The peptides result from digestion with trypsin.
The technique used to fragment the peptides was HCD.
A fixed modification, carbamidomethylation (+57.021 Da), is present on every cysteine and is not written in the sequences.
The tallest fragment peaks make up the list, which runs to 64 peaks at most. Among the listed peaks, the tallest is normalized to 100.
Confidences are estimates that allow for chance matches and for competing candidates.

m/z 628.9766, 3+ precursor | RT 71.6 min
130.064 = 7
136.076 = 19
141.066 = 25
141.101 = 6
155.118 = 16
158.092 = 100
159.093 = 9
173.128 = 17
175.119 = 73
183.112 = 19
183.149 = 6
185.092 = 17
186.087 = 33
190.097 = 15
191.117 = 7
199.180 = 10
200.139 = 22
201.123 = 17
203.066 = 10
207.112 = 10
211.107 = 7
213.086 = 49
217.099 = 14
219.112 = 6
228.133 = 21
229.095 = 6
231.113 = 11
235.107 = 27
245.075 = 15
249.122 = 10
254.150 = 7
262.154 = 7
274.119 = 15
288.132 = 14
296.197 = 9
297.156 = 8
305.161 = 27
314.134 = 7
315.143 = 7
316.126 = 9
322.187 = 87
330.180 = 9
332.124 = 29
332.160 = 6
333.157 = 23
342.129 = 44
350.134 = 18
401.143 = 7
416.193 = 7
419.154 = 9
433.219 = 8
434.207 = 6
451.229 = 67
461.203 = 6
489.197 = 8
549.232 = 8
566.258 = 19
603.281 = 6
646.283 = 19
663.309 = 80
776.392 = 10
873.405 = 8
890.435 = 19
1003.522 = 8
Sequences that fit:
1) NAFSDFSLLNLPDEFR | secure
PTMs: none | Elemental formula: C86H125N21O27 | Theoretical neutral mass: 1883.9054 Da | Error: +1.4 ppm | Explained intensity: 79% | Observed mass: 1883.908 Da
Fragment matches: 158.092 is a2; 173.128 is internal SL-CO; 175.119 is y1; 183.112 is internal SL-H2O; 185.092 is internal PD-CO; 186.087 is b2; 191.117 is internal AF-CO; 200.139 is internal LN-CO; 201.123 is internal SL; 203.066 is internal SD; 207.112 is internal FS-CO; 213.086 is internal PD; 217.099 is internal FS-H2O; 219.112 is internal AF; 228.133 is internal LN; 235.107 is internal FS; 245.075 is internal DE; 305.161 is a3; 315.143 is b3-H2O; 316.126 is b3-NH3; 322.187 is y2; 332.124 is internal FSD-H2O; 332.160 is y5(2+); 333.157 is b3; 342.129 is internal PDE; 350.134 is internal FSD; 433.219 is y3-H2O; 434.207 is y3-NH3; 451.229 is y3; 489.197 is internal PDEF; 549.232 is y4-NH3; 566.258 is y4; 646.283 is y5-NH3; 663.309 is y5; 776.392 is y6; 873.405 is y7-NH3; 890.435 is y7; 1003.522 is y8